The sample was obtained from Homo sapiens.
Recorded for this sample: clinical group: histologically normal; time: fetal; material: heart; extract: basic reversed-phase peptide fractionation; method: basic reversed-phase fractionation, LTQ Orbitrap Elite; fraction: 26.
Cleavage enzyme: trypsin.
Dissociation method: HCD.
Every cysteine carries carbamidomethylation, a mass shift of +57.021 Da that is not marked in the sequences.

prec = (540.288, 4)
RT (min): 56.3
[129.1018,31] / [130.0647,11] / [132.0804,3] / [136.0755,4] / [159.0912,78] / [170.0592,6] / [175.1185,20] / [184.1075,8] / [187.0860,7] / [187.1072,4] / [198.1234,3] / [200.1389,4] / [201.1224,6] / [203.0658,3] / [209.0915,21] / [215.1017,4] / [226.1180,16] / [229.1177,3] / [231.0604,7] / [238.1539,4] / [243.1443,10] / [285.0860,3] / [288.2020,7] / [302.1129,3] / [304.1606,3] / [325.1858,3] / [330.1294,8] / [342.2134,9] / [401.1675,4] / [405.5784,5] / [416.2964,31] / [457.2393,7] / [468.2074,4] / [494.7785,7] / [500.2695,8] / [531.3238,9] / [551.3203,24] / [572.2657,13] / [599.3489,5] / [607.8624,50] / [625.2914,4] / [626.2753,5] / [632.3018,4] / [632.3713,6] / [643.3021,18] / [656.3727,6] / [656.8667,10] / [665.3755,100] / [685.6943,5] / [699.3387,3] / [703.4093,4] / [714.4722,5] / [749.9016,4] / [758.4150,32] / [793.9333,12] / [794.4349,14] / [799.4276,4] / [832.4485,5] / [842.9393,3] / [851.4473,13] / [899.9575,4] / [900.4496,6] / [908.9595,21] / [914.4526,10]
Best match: NKVDDAWDLLREATDKIR (0.99)
PTMs: none
Calculated monoisotopic mass: 2157.1178 Da
Intensity explained: 80%
Bond coverage: 16 of 17
Precursor neutral mass: 2157.123 Da
Stretches of unproven order: N1-K2
Explained peaks:
175.12 → y1
288.20 → y2
416.30 → y3
531.32 → y4
632.37 → y5
703.41 → y6
832.45 → y7
494.78 → y8^2+
551.32 → y9^2+
607.86 → y10^2+
405.58 → y10^3+
665.38 → y11^2+
758.42 → y12^2+
793.93 → y13^2+
851.45 → y14^2+
908.96 → y15^2+
243.14 → b2
342.21 → b3
457.24 → b4
572.27 → b5
643.30 → b6
200.14 → y3-NH3^2+
599.35 → y10-NH3^2+
656.37 → y11-H2O^2+
656.87 → y11-NH3^2+
749.90 → y12-NH3^2+
842.94 → y14-NH3^2+
899.96 → y15-H2O^2+
900.45 → y15-NH3^2+
226.12 → b2-NH3
325.19 → b3-NH3
625.29 → b6-H2O
626.28 → b6-NH3
187.11 → internal VD-CO
201.12 → internal DL-CO
203.07 → internal DD-CO
215.10 → internal VD
229.12 → internal DL
231.06 → internal DD
302.11 → internal WD
330.13 → internal VDD
401.17 → internal VDDA
159.09 → immonium W
794.43 → y13^2+ 13C